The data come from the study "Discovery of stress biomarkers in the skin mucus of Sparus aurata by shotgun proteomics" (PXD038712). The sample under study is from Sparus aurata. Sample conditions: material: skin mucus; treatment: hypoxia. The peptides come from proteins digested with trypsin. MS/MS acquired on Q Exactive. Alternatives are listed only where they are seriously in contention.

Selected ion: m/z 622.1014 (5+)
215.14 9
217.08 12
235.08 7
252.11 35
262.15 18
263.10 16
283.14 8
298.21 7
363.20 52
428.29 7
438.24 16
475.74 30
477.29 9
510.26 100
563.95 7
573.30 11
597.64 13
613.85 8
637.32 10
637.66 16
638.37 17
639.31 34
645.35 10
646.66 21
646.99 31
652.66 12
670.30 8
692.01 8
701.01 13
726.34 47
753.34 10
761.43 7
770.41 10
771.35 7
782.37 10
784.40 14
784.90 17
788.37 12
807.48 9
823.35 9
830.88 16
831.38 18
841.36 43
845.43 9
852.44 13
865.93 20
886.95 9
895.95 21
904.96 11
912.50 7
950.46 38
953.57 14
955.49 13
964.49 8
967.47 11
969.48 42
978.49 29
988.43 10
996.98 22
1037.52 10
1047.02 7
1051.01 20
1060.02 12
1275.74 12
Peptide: EMKPPFRPAVARPDDTFYFDSEFTSR (confidence 0.90)
PTMs: none
Calculated monoisotopic mass: 3105.4655 Da
Share of listed intensity explained: 46%
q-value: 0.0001
Taxon: Sparus aurata
Ions assigned: 510.26: y4; 363.20: y3; 726.34: y6; 841.36: y7; 969.48: b17-H2O++; 639.31: y5; 978.49: b17++; 895.95: b16-H2O++; 1051.01: b18-H2O++; 262.15: y2; 263.10: int FD; 1060.02: b18++; 217.08: int DT; 652.66: b17+++; 904.96: b16++; 1037.52: b9-NH3; 988.43: y8; 823.35: y7-H2O; 845.43: b15-H2O++; 283.14: b5-H2O++